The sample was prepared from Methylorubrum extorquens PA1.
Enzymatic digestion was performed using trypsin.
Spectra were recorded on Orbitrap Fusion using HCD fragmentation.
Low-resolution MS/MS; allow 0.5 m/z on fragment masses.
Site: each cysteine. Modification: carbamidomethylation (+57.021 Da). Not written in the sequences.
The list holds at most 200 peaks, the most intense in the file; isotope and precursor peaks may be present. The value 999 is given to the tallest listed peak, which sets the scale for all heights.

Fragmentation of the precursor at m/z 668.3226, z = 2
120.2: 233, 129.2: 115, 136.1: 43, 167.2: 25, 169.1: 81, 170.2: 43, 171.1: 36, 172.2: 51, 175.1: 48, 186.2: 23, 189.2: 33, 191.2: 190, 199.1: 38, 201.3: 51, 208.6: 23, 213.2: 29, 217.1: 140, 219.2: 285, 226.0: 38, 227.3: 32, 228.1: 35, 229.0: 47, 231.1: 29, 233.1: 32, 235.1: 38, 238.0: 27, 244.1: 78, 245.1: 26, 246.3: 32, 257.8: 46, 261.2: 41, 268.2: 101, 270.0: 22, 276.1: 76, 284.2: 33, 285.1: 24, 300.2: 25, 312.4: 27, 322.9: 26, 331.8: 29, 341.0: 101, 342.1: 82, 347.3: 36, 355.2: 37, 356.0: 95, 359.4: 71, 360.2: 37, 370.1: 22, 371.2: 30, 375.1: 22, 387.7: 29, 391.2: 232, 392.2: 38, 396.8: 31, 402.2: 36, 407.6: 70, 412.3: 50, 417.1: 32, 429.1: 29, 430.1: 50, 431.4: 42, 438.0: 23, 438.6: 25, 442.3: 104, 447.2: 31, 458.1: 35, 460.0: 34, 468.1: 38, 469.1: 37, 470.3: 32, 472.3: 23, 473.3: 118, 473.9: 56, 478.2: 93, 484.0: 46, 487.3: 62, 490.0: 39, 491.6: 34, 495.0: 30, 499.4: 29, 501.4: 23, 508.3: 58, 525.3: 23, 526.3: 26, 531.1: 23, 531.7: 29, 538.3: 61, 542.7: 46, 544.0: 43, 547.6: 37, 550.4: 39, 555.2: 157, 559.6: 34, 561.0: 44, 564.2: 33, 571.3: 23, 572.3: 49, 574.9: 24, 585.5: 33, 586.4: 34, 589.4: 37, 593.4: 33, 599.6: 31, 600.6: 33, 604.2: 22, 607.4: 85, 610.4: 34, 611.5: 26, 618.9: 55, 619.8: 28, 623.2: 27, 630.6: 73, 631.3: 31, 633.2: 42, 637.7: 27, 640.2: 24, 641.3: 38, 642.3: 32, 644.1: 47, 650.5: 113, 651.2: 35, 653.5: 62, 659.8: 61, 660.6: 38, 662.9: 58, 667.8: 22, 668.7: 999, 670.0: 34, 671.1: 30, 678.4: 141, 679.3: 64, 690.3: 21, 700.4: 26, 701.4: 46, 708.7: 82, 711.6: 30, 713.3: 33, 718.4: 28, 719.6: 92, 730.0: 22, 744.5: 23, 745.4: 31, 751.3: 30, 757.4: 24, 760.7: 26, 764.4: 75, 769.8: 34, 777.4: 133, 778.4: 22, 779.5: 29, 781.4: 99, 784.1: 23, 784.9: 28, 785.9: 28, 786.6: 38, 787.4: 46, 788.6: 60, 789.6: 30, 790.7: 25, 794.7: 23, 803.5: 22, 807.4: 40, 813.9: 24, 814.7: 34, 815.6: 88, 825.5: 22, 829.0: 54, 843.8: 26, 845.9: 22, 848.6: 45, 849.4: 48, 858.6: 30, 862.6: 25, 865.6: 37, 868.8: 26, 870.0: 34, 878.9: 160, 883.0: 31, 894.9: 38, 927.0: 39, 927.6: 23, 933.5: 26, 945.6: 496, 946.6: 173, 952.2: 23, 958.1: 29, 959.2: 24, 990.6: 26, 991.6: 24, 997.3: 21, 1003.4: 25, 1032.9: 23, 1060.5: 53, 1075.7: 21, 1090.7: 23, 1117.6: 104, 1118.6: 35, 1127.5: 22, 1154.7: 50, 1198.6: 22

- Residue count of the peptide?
  13 residues.

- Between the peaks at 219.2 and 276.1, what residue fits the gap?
  The spacing comes out at 56.9. That corresponds to glycine (G), residue mass 57.0.

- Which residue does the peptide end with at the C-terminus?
  The residue is arginine (R).

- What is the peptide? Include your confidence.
  FAGDPAVAEMTAR - 99%

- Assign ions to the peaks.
  y9+ at 945.6, b2+ at 219.2, b4+ at 391.2, a2+ at 191.2, y9+ isotope at 946.6, y6+ at 678.4, y7+ at 777.4, y9++ at 473.3, y11+ at 1117.6, y4+ at 478.2, y5+ at 607.4, b3+ at 276.1, y6+ isotope at 679.3, y10+ at 1060.5, y1+ at 175.1, a8+ at 701.4, y8+ at 848.6, b4+ isotope at 392.2, y3+ at 347.3, y11+ isotope at 1118.6, y2+ at 246.3, y7+ isotope at 778.4

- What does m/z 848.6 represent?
  Peak m/z 848.6 -> y8+: the last 8 residues (AVAEMTAR), charge 1+.

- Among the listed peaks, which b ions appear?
  b2, b3 and b4.

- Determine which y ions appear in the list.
  y1, y2, y3, y4, y5, y6, y7, y8, y9, y10 and y11.

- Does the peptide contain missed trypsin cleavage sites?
  Count: 0.